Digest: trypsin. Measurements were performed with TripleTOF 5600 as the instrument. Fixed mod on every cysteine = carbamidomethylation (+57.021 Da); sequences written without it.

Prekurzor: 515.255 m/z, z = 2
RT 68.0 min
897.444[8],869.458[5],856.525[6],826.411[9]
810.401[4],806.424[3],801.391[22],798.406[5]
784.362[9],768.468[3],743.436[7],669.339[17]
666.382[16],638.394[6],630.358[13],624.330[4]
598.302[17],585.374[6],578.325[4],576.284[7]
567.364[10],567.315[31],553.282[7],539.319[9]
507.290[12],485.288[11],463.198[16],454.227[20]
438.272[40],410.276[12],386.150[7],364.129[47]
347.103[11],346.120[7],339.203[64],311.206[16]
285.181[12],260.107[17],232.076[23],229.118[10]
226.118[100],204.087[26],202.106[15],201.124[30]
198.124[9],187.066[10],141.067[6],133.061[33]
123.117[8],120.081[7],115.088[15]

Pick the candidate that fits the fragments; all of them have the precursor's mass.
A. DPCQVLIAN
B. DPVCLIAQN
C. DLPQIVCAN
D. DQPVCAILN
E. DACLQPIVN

Candidate C, DLPQIVCAN. Number of matched b and y ions: 3 for A, 2 for B, 11 for C, 3 for D and 3 for E.

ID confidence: almost certain
Peak assignments:
133.06,y1
201.12,a2
229.12,b2
339.20,LPQ internal
346.12,y3-H2O
347.10,y3-NH3
364.13,y3
438.27,PQIV internal
454.23,b4
463.20,y4
539.32,a5
567.32,b5
576.28,y5
598.30,PQIVC internal
666.38,b6
669.34,PQIVCA internal
784.36,y7-NH3
801.39,y7
826.41,b7
869.46,a8
897.44,b8